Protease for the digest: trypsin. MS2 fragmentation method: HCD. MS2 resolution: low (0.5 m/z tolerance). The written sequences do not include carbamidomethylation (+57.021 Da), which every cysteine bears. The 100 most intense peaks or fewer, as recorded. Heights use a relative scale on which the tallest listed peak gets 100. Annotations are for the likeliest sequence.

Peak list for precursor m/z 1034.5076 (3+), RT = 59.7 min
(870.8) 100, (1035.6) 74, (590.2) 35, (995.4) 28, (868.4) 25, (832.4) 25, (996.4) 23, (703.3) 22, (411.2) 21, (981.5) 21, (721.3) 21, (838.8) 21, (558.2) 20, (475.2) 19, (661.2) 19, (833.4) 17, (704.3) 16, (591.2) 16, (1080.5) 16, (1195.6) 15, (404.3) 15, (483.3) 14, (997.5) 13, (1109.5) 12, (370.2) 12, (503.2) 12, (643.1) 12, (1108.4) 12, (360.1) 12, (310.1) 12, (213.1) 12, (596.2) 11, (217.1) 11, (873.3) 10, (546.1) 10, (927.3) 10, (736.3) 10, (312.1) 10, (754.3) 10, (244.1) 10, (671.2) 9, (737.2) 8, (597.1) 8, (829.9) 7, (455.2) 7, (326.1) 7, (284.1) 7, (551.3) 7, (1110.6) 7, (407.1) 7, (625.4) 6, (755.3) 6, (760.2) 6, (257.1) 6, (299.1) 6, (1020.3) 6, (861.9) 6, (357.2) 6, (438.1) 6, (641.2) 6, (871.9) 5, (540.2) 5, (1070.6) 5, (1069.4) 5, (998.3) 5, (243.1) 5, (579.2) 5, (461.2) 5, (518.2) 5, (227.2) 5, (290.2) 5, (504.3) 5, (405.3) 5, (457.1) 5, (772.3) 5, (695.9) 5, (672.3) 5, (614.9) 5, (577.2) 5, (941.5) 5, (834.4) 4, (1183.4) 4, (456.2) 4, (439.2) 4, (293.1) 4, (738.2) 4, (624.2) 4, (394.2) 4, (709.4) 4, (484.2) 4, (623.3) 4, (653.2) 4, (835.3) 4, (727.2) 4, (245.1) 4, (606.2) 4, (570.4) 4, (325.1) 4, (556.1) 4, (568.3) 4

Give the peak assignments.
| m/z | ion |
|---|---|
| 290.2 | y2 |
| 370.2 | b4 |
| 404.3 | y3 |
| 405.3 | y3 13C |
| 483.3 | b5 |
| 484.2 | b5 13C |
| 503.2 | y4 |
| 504.3 | y4 13C |
| 590.2 | y5 |
| 591.2 | y5 13C |
| 596.2 | b6 |
| 703.3 | y6 |
| 754.3 | b8 |
| 755.3 | b8 13C |
| 832.4 | y7 |
| 833.4 | y7 13C |
| 995.4 | y8 |
| 1069.4 | y17++ |
| 1108.4 | y9 |

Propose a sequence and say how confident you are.
LAGQILGTPIDETDYYNELYELSVNDR
Confidence in the match: near certain
Competing matches: none close

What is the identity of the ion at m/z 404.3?
The identity of the m/z 404.3 peak is y3: the last 3 residues (NDR), charge 1+.

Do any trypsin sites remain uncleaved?
There are none.

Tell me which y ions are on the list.
y2, y3, y4, y5, y6, y7, y8, y9 and y17.

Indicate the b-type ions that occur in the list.
b4, b5, b6 and b8.